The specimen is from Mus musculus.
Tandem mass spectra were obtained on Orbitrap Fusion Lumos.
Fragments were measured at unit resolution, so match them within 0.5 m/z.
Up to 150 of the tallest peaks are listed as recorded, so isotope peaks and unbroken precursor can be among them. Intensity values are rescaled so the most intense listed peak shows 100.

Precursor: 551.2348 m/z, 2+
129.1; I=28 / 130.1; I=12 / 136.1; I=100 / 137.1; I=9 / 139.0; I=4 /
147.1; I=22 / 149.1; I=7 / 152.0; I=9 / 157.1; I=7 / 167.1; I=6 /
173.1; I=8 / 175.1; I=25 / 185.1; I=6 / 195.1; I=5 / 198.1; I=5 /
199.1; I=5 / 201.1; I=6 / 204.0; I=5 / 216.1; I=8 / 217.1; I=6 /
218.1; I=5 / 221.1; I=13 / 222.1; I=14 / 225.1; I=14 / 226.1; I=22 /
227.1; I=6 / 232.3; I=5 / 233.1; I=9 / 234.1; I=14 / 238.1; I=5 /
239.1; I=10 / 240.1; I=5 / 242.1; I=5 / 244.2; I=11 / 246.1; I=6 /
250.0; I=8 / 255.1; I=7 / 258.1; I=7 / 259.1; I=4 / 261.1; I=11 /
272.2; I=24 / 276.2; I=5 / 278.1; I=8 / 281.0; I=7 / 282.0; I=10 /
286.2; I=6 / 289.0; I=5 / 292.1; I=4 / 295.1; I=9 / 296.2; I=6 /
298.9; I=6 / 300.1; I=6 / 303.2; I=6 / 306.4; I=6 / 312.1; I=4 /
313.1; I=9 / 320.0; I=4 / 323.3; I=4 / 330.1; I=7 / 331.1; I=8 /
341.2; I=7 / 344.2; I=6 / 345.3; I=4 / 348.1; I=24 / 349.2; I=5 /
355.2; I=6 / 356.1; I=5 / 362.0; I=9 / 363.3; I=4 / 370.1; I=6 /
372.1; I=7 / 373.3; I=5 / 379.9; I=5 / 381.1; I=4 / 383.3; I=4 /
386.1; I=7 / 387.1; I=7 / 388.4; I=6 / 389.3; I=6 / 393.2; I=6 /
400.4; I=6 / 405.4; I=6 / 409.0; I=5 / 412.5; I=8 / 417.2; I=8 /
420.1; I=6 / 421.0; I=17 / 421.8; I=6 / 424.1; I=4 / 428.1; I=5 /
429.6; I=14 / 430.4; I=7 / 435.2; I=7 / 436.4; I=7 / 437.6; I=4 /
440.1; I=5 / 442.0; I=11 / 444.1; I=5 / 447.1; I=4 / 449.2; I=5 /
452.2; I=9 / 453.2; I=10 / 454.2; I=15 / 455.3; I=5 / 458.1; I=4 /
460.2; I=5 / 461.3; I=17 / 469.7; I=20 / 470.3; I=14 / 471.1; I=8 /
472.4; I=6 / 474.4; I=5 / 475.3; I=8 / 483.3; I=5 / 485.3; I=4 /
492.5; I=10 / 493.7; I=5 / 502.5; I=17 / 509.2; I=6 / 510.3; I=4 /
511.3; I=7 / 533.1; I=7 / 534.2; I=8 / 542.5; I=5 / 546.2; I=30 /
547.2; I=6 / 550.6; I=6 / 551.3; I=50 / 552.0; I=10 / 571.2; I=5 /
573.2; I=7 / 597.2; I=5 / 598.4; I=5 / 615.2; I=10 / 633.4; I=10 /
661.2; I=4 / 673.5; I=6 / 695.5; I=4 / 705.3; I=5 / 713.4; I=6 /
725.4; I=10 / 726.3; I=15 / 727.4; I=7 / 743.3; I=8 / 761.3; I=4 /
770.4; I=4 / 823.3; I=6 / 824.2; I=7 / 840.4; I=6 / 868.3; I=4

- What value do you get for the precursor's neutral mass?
  1100.455 Da. Working: subtract the proton mass 1.00728 from the m/z, then multiply by 2.

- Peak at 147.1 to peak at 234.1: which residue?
  That is a gap of 87.0, so it matches serine (S) (residue mass 87.0).

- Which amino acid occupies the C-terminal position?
  It is lysine (K).

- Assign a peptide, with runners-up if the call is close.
  YPQS(ph)PTNSK
Confidence: high

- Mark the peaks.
  546.2 is y5 | 129.1 is y1-H2O | 348.1 is y3 | 147.1 is y1 | 469.7 is y8²⁺ | 502.5 is precursor-H3PO4²⁺ | 726.3 is a6 | 234.1 is y2 | 225.1 is y4²⁺ | 261.1 is b2 | 615.2 is y6-H3PO4 | 233.1 is a2 | 216.1 is y2-H2O or y4-H2O²⁺ | 743.3 is y7-H3PO4 | 840.4 is y8-H3PO4 | 547.2 is y5 iso1 | 823.3 is y7-H2O | 449.2 is y4 | 458.1 is b4-H3PO4 | 868.3 is b7

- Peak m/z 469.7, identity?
  The ion at m/z 469.7 is y8²⁺, corresponding to the last 8 residues (PQSPTNSK), charge 2+.

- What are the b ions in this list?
  b2 and b7.

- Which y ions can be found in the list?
  y1, y2, y3, y4, y5 and y8.

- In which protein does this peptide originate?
  Glutamate receptor ionotropic, NMDA 2B (Grin2b, Q01097), residues 1281 to 1289.